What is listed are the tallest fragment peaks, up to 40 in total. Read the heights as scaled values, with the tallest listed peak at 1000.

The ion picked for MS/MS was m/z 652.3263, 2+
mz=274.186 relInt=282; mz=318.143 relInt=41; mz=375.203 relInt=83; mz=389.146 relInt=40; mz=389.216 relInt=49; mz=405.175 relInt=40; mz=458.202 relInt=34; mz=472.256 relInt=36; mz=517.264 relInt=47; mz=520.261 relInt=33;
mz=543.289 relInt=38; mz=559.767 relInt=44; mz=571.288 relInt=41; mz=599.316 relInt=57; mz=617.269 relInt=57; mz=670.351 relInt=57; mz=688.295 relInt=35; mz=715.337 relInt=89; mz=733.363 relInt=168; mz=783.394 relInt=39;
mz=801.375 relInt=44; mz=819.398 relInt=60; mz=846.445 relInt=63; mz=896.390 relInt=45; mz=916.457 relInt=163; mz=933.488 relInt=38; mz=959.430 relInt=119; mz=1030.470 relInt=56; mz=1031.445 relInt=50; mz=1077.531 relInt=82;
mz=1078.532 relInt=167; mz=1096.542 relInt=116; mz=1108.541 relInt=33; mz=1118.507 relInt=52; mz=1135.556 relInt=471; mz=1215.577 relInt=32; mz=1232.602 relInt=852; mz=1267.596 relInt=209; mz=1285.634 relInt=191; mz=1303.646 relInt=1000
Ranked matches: none found
Observed mass: 1302.638 Da

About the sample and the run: Material from Caulobacter vibrioides NA1000 was analysed. The sample: strain: NA1000; material: whole cells. Protease for the digest: trypsin. The data come from timsTOF Pro.